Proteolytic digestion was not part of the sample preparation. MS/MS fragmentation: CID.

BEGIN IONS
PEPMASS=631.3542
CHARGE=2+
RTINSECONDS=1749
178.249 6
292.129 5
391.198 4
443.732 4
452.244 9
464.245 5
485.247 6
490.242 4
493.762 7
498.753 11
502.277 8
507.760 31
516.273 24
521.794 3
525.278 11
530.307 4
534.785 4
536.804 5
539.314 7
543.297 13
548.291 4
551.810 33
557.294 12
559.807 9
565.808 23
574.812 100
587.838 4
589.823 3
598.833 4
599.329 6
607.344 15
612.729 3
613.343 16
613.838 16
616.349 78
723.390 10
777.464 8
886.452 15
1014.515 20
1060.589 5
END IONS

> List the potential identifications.
SPSGRRVYQVL (confidence 99%)

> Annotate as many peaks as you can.
int(VYQ) 391.198, b8-NH3^2 443.732, b8^2 452.244, b5 485.247, b9-NH3^2 507.760, b9^2 516.273, y9-H2O^2 530.307, y9^2 539.314, b10-NH3^2 557.294, b10^2 565.808, y10^2 587.838, b7-NH3 723.390, y6 777.464, b8-NH3 886.452, b9-NH3 1014.515, y9-NH3 1060.589

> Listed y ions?
y6, y9 and y10.

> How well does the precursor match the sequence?
theoretical_mz=631.3542; error=0.0 ppm.

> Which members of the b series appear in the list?
b5, b8, b9 and b10.

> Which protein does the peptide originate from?
Zinc finger SWIM domain-containing protein 7 (ZSWIM7, Q19AV6), residues 59 to 69.